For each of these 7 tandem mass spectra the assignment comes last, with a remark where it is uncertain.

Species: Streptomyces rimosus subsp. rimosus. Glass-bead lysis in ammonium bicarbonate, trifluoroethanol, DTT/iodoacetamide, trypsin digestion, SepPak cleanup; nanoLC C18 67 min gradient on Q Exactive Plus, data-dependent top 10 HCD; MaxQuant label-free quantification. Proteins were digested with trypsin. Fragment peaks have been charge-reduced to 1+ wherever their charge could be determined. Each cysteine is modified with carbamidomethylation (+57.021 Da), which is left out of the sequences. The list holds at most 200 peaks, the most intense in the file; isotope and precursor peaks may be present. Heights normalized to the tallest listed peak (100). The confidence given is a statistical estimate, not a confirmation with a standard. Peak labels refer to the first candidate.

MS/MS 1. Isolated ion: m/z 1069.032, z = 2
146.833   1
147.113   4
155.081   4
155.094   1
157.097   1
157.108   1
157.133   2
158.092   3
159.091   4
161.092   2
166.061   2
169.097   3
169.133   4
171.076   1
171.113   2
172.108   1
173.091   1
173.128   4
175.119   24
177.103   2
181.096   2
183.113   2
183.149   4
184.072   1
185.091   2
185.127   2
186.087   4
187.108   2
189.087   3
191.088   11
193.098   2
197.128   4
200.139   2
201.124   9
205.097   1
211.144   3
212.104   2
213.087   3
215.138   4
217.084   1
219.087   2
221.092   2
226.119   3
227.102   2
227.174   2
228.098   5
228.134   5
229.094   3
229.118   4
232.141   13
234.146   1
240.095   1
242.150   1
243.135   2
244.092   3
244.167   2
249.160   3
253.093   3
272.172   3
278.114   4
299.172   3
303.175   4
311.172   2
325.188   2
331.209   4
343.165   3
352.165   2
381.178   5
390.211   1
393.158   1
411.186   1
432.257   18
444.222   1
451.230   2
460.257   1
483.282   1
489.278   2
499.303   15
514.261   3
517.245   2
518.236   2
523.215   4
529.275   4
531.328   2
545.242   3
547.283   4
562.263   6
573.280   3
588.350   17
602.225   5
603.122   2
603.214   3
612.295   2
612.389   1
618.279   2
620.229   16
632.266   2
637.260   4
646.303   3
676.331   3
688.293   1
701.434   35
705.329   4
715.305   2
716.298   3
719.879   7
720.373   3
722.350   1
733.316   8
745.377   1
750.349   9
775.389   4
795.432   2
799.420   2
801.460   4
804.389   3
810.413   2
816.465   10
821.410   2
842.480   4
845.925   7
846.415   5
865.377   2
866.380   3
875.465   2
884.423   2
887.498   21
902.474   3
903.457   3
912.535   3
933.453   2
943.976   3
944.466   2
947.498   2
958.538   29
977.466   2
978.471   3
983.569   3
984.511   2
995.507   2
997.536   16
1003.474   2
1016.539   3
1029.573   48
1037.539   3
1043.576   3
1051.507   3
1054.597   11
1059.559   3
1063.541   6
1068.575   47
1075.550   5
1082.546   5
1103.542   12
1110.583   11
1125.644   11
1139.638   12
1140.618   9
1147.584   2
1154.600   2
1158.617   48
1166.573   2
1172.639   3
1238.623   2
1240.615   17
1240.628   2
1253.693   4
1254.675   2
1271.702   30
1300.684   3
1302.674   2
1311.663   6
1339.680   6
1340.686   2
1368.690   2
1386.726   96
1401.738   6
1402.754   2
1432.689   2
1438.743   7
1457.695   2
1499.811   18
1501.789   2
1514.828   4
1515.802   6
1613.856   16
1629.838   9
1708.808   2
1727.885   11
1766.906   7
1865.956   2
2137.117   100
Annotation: none
Proposed sequence: unidentified

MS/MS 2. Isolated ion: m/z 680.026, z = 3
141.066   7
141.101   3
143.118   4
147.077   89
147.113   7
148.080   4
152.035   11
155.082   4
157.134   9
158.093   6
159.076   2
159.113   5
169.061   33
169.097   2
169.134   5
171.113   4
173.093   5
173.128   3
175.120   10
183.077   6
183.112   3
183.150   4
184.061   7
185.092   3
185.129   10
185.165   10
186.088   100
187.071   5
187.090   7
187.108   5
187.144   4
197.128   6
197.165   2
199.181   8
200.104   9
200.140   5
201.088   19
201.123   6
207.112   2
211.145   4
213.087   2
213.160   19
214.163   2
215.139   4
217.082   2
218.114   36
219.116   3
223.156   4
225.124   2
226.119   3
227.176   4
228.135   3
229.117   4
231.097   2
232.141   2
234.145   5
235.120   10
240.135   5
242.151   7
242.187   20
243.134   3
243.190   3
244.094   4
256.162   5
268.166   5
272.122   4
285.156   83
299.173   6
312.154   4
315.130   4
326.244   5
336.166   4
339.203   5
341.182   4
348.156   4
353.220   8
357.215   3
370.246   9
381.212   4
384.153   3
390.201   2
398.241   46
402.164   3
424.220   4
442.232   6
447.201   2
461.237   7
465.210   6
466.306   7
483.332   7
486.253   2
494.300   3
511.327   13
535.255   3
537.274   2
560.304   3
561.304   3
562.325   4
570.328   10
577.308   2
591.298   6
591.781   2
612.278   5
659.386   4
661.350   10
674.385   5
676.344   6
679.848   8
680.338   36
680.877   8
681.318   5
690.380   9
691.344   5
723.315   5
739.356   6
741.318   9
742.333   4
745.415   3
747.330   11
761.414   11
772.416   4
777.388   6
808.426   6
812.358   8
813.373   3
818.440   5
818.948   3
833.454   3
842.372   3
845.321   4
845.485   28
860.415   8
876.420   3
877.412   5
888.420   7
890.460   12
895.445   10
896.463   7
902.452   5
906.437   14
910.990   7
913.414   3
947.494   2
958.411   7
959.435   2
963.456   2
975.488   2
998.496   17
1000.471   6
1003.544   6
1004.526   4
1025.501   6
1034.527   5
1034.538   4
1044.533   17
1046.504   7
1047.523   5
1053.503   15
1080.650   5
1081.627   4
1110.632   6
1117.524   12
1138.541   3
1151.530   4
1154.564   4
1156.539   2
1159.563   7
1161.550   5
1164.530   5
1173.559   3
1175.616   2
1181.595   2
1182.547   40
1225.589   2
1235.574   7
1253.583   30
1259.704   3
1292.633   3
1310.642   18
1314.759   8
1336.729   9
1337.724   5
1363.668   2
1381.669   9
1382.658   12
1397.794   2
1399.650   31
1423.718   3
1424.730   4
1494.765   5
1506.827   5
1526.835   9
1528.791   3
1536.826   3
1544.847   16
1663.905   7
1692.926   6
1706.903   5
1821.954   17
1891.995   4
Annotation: none
Proposed sequence: no reliable match

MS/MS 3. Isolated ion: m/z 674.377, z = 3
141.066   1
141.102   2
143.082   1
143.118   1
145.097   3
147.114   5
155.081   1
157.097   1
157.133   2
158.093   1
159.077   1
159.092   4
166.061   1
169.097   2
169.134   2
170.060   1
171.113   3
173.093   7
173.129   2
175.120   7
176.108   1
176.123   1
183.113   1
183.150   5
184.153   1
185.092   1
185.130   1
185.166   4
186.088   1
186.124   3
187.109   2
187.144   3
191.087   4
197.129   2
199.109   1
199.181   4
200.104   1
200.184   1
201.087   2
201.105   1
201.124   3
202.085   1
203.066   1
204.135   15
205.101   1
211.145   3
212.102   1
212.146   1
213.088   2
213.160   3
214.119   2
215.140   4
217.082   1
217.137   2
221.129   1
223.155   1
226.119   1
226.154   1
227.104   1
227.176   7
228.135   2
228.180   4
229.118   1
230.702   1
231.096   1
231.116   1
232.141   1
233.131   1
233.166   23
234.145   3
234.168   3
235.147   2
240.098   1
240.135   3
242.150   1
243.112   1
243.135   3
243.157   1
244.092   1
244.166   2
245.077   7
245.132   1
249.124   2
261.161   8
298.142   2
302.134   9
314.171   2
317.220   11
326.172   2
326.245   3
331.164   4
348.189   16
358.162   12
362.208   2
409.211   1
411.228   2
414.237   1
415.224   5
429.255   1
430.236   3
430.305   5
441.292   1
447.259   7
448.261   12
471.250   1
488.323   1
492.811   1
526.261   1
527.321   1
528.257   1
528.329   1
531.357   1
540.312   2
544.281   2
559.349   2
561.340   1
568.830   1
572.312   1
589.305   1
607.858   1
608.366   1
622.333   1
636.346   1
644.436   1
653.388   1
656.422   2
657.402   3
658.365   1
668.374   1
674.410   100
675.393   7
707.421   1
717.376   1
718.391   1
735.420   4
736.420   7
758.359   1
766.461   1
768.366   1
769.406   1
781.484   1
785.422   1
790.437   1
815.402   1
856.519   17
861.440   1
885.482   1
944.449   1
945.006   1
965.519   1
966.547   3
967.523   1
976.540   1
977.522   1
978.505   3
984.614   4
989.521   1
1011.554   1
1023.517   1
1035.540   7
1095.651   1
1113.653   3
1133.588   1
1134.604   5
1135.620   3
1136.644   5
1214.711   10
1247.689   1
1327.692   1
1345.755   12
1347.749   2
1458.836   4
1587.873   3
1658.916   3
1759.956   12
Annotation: none
Proposed sequence: no peptide assigned

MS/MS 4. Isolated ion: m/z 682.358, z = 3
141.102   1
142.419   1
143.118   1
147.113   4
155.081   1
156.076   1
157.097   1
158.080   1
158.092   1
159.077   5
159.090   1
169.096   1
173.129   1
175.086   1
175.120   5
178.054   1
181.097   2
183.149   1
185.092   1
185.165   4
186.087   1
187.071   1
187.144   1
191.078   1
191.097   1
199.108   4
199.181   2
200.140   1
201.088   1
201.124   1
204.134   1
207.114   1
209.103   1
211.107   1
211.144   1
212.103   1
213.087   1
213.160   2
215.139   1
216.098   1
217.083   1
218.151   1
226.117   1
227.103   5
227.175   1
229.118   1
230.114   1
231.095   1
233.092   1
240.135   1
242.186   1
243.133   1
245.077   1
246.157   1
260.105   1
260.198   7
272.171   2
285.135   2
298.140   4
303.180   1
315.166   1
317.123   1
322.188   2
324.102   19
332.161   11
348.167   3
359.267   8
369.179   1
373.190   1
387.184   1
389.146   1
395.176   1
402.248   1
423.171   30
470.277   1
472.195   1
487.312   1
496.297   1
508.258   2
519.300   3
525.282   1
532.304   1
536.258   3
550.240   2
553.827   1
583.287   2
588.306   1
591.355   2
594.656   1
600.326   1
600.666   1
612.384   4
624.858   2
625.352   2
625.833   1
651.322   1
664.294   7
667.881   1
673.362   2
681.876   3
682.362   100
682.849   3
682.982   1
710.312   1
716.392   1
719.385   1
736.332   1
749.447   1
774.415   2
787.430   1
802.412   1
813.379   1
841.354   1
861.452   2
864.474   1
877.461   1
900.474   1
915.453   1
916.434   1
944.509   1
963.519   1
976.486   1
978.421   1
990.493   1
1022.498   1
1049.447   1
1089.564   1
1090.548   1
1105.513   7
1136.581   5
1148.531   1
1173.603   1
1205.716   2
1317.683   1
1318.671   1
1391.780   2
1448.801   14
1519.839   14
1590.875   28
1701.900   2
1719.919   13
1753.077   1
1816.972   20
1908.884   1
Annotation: none
Proposed sequence: no confident match

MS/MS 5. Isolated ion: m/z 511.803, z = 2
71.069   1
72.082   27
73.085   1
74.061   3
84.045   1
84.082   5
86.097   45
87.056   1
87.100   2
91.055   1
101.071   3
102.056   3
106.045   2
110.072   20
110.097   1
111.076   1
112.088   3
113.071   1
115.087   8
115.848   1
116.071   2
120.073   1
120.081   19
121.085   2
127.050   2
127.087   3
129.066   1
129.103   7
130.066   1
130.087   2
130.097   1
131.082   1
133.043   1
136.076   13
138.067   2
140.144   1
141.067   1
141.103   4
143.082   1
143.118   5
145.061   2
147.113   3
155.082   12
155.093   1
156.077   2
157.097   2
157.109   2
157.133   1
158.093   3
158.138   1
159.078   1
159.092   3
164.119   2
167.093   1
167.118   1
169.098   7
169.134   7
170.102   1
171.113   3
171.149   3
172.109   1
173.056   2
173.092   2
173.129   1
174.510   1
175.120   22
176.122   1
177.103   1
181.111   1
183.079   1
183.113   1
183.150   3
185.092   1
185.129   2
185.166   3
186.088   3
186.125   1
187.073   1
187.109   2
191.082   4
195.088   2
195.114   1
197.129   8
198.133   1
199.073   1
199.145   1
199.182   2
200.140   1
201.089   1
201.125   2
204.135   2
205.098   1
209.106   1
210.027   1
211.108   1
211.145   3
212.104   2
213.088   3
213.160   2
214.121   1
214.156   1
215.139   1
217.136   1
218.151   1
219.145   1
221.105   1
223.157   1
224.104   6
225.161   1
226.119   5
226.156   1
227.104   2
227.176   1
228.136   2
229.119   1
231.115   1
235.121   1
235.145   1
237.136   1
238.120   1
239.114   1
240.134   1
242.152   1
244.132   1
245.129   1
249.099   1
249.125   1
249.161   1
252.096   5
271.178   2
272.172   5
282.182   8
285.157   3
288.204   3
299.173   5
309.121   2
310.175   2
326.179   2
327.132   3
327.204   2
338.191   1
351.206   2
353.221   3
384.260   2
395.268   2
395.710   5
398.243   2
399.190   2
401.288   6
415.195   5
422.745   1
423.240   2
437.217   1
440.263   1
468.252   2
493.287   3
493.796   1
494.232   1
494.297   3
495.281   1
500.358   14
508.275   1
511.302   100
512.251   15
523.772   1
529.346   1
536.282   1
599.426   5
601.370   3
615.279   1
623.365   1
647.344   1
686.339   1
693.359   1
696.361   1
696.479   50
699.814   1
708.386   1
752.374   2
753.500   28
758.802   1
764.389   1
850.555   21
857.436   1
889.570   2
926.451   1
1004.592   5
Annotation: none
Proposed sequence: none found

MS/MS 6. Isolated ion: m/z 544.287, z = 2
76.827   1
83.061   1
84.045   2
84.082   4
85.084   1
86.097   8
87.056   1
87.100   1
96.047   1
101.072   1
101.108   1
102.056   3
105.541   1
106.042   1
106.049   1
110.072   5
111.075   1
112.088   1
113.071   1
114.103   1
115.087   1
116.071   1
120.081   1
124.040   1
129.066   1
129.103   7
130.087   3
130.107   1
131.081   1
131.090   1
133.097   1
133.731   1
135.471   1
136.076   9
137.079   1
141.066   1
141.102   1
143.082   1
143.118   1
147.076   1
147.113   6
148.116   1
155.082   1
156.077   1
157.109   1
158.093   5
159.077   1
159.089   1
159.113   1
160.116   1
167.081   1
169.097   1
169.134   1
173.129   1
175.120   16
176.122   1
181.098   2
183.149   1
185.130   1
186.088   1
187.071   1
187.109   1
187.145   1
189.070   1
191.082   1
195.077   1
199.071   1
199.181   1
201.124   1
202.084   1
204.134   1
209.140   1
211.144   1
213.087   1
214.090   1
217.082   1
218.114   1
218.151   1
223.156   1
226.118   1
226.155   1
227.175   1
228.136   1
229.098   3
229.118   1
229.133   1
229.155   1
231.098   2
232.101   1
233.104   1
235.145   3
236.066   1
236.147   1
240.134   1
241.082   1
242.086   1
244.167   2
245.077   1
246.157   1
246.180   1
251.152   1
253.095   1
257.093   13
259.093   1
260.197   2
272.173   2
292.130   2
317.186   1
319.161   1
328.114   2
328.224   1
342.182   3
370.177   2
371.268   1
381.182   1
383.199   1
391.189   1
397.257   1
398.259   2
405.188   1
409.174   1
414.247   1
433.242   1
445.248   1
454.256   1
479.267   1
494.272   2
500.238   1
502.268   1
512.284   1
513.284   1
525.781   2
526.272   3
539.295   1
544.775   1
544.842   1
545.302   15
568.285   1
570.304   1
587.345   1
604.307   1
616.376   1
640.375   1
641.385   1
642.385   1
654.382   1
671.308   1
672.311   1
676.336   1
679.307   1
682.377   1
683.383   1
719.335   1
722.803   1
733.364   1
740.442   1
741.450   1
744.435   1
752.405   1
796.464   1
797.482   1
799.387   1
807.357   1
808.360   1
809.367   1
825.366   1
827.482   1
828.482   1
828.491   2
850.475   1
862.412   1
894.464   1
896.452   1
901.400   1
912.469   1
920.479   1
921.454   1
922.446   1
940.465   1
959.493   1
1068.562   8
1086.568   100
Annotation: none
Proposed sequence: no reliable match

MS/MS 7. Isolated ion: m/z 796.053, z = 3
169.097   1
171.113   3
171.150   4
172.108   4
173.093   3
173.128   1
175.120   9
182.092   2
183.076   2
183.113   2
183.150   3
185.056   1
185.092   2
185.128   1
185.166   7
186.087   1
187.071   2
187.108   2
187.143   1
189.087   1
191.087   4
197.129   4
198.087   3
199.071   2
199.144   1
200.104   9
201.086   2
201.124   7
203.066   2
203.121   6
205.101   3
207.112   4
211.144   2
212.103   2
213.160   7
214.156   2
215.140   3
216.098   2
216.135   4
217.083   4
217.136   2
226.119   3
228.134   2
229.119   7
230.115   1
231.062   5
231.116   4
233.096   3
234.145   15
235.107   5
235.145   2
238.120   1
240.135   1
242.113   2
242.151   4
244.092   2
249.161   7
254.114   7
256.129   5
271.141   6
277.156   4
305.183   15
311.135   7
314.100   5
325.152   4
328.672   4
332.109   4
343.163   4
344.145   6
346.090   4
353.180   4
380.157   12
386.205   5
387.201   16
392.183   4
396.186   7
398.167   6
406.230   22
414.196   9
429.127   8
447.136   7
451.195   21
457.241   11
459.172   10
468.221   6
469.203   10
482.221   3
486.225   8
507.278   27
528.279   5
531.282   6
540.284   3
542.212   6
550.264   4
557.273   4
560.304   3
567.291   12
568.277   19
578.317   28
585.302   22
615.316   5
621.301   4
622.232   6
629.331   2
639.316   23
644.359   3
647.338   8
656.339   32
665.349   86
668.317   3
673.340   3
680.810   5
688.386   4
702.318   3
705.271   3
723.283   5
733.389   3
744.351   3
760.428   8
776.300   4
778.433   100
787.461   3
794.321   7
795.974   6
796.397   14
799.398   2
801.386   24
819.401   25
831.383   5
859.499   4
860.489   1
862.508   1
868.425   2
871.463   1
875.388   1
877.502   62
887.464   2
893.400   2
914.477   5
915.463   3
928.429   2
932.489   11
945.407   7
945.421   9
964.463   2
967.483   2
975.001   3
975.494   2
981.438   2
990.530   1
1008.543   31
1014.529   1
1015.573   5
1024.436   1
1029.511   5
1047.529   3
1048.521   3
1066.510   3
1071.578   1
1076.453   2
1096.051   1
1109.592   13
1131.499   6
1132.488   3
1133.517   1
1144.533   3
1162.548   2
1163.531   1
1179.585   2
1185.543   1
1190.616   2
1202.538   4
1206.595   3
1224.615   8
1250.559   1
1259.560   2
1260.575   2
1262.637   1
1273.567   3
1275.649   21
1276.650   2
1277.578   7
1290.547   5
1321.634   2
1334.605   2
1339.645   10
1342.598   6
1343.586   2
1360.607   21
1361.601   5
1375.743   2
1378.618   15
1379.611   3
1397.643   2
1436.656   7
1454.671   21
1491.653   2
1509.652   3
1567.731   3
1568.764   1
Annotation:
234.15 y2 +SK
305.18 y3 +A
406.23 y4 +T
507.28 y5 +T
578.32 y6 +A
665.35 y7 +S
778.43 y8 +L
877.50 y9 +V
1008.54 y10 +M
1109.59 y11 +T
1224.62 y12 +D
1339.65 y13 +D
1454.67 y14 +D
200.10 b2 +QA
271.14 b3 +A
585.30 b7
656.34 b8 +A
819.40 b9 +Y
932.49 b10 +L
1162.55 b12 +DD
1277.58 b13 +D
1378.62 b14 +T
1509.65 b15 +M
216.14 y2-H2O
560.30 y6-H2O
647.34 y7-H2O
760.43 y8-H2O
859.50 y9-H2O
990.53 y10-H2O
1321.63 y13-H2O
1436.66 y14-H2O
182.09 b2-H2O
183.08 b2-NH3
254.11 b3-NH3
311.14 b4-NH3
398.17 b5-NH3
468.22 b6-H2O
469.20 b6-NH3
567.29 b7-H2O
568.28 b7-NH3
639.32 b8-NH3
801.39 b9-H2O
914.48 b10-H2O
915.46 b10-NH3
1029.51 b11-H2O
1144.53 b12-H2O
1259.56 b13-H2O
1360.61 b14-H2O
1491.65 b15-H2O
172.11 a2
171.11 internal-AV
173.09 internal-AT
173.13 internal-LS-CO
183.11 internal-LS-H2O
185.17 internal-VL-CO
189.09 internal-DT-CO
198.09 internal-AGS-H2O
199.07 internal-DT-H2O
201.12 internal-LS
203.07 internal-DD-CO
203.12 internal-MV-CO
205.10 internal-TM-CO
207.11 internal-AY-CO
213.16 internal-VL
216.10 internal-AGS
217.08 internal-DT
229.12 internal-LD
231.06 internal-DD
231.12 internal-MV
233.10 internal-TM
235.11 internal-AY
242.15 internal-AVA
249.16 internal-YL-CO
277.16 internal-YL
314.10 internal-DDT-H2O
332.11 internal-DDT
344.15 internal-LDD
346.09 internal-DDD
392.18 internal-YLD
447.14 internal-DDDT
459.17 internal-LDDD
1361.60 b14-H2O M+1
1379.61 b14 M+1
Proposed sequence: QAAGSAVAYLDDDTMVLSATTASK (confidence 0.99)
Chemical formula: C100H164N26O39S
Monoisotopic mass: 2385.1370 Da
Explained intensity: 67%
Bond coverage: 18 of 23
Species: Streptomyces rimosus